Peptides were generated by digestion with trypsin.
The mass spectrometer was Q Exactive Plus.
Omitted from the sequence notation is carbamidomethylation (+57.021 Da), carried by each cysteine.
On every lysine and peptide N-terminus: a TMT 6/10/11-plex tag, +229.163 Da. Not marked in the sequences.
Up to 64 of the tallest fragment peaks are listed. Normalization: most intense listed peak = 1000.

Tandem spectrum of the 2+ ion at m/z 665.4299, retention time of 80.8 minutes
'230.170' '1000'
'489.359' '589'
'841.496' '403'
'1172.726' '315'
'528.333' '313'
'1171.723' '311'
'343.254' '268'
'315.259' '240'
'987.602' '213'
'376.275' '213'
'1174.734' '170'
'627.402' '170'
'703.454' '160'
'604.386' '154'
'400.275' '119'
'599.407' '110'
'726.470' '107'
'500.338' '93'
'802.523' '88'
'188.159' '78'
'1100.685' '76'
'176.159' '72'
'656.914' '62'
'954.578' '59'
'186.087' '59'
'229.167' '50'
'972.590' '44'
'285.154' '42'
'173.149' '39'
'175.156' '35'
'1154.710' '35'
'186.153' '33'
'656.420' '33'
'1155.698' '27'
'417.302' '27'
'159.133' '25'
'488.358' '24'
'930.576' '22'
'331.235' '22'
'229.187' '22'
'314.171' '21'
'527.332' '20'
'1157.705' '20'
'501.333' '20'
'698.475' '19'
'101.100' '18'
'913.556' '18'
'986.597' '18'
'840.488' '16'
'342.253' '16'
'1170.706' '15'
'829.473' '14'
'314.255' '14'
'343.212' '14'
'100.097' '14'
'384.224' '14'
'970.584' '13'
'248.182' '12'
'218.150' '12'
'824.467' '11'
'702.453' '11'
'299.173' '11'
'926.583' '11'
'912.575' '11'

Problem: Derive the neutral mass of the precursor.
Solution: That works out to 1328.845 Da: (m/z − 1.00728) × 2.

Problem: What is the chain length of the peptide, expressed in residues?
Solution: 8 residues.

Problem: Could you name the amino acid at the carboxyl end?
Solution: Lysine, K.

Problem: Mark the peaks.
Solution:
y1+ +K: 376.275
y2+ +L: 489.359
y3+ +D: 604.386
y4+ +V: 703.454
y5+ +V: 802.523
y6+ +Q: 930.576
y7+ +G: 987.602
b1+ +I: 343.254
b2+ +G: 400.275
b3+ +Q: 528.333
b4+ +V: 627.402
b5+ +V: 726.470
b6+ +D: 841.496
b7+ +L: 954.578
y6-H2O+: 912.575
y6-NH3+: 913.556
y7-NH3+: 970.584
b6-NH3+: 824.467
a1+: 315.259
a3+: 500.338
a4+: 599.407
a5+: 698.475
a7+: 926.583
parent-H2O++: 656.420
parent-NH3++: 656.914
int GQ: 186.087
int GQV: 285.154
int VVD: 314.171
int GQVV: 384.224
cleaved tag: 230.170

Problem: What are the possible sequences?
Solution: IGQVVDLK [0.99]

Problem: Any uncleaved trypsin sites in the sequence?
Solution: Missed cleavages: none.

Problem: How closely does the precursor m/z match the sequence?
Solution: Referenced to the computed m/z of 665.4289, the error is +1.4 ppm.

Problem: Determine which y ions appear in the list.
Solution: y1, y2, y3, y4, y5, y6 and y7.

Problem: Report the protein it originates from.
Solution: BPI fold containing family A member 2 (BPIFA2, F7DU87), residues 140 to 147 (not unique: other genes encoding it, 1).